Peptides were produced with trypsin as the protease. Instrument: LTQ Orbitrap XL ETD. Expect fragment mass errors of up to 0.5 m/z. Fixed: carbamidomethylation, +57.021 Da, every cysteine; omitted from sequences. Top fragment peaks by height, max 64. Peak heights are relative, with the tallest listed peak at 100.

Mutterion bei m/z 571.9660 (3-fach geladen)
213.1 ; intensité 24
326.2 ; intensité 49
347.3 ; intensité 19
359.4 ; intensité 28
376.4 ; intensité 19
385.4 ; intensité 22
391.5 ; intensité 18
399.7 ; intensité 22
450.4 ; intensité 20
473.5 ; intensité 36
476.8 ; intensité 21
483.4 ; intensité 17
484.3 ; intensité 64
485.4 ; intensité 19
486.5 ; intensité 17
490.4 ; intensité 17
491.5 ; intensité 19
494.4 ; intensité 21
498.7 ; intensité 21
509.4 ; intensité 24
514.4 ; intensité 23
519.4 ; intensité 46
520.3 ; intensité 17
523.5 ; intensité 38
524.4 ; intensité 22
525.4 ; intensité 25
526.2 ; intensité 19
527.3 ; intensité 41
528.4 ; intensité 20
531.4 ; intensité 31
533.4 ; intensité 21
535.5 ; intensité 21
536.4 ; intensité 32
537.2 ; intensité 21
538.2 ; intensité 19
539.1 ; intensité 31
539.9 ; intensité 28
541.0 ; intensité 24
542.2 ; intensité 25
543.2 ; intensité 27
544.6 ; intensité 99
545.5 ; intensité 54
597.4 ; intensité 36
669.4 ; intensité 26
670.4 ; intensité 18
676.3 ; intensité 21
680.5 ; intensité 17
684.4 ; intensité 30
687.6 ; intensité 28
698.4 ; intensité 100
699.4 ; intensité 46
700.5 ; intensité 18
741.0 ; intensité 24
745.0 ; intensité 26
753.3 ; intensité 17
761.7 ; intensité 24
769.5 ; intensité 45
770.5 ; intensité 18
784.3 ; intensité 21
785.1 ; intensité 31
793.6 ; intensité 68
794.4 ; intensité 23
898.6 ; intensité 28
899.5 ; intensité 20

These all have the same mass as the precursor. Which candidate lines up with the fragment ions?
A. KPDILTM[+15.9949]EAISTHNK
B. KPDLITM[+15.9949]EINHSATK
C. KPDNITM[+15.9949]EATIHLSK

Answer: C
The number of matched b and y ions is 10 for A, 11 for B and 16 for C.

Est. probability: 99%
Peaks accounted for: {"347.3": "y3", "484.3": "y4", "597.4": "y5", "698.4": "y6", "769.5": "y7", "385.4": "y7 2+", "898.6": "y8", "523.5": "y9 2+", "687.6": "y12 2+", "745.0": "y13 2+", "793.6": "y14 2+", "669.4": "b6", "473.5": "b8 2+", "684.4": "b12 2+", "741.0": "b13 2+", "485.4": "y4 isotope", "699.4": "y6 isotope", "770.5": "y7 isotope", "899.5": "y8 isotope"}